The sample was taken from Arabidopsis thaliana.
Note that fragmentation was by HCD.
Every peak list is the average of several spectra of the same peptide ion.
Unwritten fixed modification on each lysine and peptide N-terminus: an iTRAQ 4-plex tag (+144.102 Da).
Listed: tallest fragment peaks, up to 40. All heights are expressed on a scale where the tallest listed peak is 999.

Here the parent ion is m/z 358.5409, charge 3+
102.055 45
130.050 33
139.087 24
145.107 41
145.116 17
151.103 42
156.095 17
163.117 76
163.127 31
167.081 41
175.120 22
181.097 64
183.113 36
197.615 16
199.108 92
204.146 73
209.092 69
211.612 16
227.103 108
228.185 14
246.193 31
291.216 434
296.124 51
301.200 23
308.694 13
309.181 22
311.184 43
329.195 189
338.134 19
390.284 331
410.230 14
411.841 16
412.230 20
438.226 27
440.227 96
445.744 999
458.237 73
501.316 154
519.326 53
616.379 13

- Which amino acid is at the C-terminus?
  Lysine, written K.

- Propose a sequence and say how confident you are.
  SPEPEVK [confident]

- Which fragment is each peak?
  102.055,imm E
145.107,intact tag
199.108,internal PE-CO
204.146,a1
209.092,internal PE-H2O
227.103,internal PE
291.216,y1
301.200,a2
308.694,y4 2+
311.184,b2-H2O
329.195,b2
390.284,y2
440.227,b3-H2O
458.237,b3
501.316,y3-H2O
519.326,y3
616.379,y4

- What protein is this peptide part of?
  Photosystem I P700 chlorophyll a apoprotein A1 (psaA, P56766), residues 5 to 11.